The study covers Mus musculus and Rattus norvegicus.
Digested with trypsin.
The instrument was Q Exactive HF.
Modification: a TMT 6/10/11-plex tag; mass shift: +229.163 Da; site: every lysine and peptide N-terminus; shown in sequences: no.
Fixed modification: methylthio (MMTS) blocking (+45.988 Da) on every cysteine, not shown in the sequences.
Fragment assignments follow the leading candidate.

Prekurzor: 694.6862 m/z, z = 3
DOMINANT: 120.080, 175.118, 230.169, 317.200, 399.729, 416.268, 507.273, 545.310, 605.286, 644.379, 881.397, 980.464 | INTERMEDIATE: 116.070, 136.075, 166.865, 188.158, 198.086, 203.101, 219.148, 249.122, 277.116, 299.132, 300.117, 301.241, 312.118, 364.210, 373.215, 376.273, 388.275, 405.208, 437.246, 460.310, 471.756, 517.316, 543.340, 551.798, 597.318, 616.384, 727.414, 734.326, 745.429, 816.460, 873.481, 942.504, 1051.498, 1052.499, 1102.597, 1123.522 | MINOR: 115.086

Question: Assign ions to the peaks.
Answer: 175.118 [y1] | 405.208 [y3] | 605.286 [y5] | 734.326 [y6] | 881.397 [y7] | 980.464 [y8] | 1051.498 [y9] | 317.200 [b1] | 416.268 [b2] | 545.310 [b3] | 644.379 [b4] | 745.429 [b5] | 816.460 [b6] | 873.481 [b7] | 1102.597 [b10] | 727.414 [b5-H2O] | 942.504 [b8-H2O] | 388.275 [a2] | 517.316 [a3] | 616.384 [a4] | 249.122 [int(FE-CO)] | 277.116 [int(FE)] | 120.080 [imm F] | 230.169 [cleaved tag] | 1052.499 [y9 iso1]

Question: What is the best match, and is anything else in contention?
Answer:
1) SVEVTAGSAAVFEAETER (confident, 99%)

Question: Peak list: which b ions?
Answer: b1, b2, b3, b4, b5, b6, b7 and b10.